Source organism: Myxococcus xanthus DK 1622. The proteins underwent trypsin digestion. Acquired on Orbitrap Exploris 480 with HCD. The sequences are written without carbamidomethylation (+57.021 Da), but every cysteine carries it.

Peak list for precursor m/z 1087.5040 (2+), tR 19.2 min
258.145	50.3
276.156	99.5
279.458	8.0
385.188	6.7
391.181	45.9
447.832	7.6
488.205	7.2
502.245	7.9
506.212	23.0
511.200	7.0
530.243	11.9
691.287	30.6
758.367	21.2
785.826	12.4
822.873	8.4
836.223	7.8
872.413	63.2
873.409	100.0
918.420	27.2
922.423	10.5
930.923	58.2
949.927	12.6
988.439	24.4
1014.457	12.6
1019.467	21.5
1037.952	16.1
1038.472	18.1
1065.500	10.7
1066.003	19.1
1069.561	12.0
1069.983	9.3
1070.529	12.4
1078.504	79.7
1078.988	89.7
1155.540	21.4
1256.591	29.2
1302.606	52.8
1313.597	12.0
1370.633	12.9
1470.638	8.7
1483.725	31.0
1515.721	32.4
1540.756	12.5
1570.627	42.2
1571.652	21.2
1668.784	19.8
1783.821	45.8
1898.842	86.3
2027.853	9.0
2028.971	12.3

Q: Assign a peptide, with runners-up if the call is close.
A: VVDDTEGRPWTGGLGQDDEK (0.99)

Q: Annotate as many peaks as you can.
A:
| m/z | ion |
|---|---|
| 276.156 | y_2 |
| 391.181 | y_3 |
| 506.212 | y_4 |
| 691.287 | y_6 |
| 918.420 | y_9 |
| 1019.467 | y_10 |
| 1302.606 | y_12 |
| 1515.721 | y_14 |
| 758.367 | y_14++ |
| 822.873 | y_15++ |
| 873.409 | y_16++ |
| 930.923 | y_17++ |
| 988.439 | y_18++ |
| 1037.952 | y_19++ |
| 530.243 | b_5 |
| 872.413 | b_8 |
| 1155.540 | b_10 |
| 1256.591 | b_11 |
| 1313.597 | b_12 |
| 1370.633 | b_13 |
| 1483.725 | b_14 |
| 1540.756 | b_15 |
| 1668.784 | b_16 |
| 1783.821 | b_17 |
| 1898.842 | b_18 |
| 949.927 | b_18++ |
| 1014.457 | b_19++ |
| 258.145 | y_2-H2O |
| 488.205 | y_4-H2O |
| 922.423 | y_17-NH3++ |
| 1078.504 | prec-H2O++ |
| 1078.988 | prec-NH3++ |
| 385.188 | PWT internal |